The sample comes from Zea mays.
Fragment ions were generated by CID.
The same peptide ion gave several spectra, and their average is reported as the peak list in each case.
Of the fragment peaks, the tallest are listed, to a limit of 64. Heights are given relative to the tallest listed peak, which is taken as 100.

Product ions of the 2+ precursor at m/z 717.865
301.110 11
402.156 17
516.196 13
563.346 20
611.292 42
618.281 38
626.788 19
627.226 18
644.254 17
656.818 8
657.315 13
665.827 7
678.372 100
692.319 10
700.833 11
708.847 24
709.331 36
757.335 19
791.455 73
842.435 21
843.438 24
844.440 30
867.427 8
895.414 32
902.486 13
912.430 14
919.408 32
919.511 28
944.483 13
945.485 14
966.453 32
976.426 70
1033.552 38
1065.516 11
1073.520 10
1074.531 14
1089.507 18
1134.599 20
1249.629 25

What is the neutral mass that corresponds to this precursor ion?
(m/z − 1.00728) × 2 = 1433.715 Da.

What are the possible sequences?
NADTNQLN[+0.9840]GFIVK (99%)

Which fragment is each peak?
301.11 -> b3 | 402.16 -> b4 | 516.20 -> b5 | 563.35 -> y5 | 627.23 -> b6-NH3 | 644.25 -> b6 | 678.37 -> y6 | 708.85 -> p-H2O++ | 757.34 -> b7 | 791.46 -> y7 | 902.49 -> y8-NH3 | 919.51 -> y8 | 1033.55 -> y9 | 1134.60 -> y10 | 1249.63 -> y11

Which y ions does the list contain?
y5, y6, y7, y8, y9, y10 and y11.